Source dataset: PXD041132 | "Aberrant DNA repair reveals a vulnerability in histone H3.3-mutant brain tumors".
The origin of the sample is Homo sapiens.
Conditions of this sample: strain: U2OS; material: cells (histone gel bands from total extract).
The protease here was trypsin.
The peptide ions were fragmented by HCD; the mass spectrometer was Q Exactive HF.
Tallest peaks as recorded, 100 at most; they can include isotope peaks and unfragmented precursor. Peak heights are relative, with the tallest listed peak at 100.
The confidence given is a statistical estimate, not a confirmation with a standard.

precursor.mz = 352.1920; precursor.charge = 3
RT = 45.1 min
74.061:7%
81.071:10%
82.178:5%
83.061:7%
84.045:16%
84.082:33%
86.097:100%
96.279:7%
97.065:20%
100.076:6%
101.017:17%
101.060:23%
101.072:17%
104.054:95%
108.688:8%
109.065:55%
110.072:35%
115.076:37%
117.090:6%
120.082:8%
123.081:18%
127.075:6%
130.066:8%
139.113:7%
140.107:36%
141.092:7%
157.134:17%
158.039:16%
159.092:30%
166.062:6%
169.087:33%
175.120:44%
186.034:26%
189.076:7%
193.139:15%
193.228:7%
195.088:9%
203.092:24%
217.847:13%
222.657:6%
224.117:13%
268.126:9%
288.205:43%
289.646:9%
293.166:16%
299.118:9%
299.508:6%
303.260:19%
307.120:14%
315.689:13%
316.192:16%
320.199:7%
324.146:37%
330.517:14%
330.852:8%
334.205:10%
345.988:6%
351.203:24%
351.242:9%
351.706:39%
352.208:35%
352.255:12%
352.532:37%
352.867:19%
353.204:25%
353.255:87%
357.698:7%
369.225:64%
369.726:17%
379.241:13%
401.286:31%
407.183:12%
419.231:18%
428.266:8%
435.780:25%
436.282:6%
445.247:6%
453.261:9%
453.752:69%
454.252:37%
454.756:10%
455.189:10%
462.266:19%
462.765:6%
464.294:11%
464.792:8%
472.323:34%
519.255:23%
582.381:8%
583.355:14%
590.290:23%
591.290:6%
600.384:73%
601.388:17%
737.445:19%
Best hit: MWHQALLR (99%)
Modifications: none | Backbone bonds with an ion: 7 of 7 | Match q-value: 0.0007 | Protein: Lysosomal protective protein (CTSA, P10619) | Position in protein: 313-320
Annotated peaks: 84.045 imm(Q-NH3) | 86.097 imm(L/I) | 101.072 imm(Q) | 104.054 imm(M) | 110.072 imm(H) | 159.092 imm(W) | 175.120 y1+ | 288.205 y2+ | 324.146 WH internal | 369.225 y6++ | 369.726 y6++ 13C | 401.286 y3+ | 453.752 y7-NH3++ | 454.252 y7-NH3++ 13C | 454.756 y7-NH3++ 13C2 | 455.189 b3+ | 462.266 y7++ | 462.765 y7++ 13C | 472.323 y4+ | 583.355 y5-NH3+ | 600.384 y5+ | 601.388 y5+ 13C | 737.445 y6+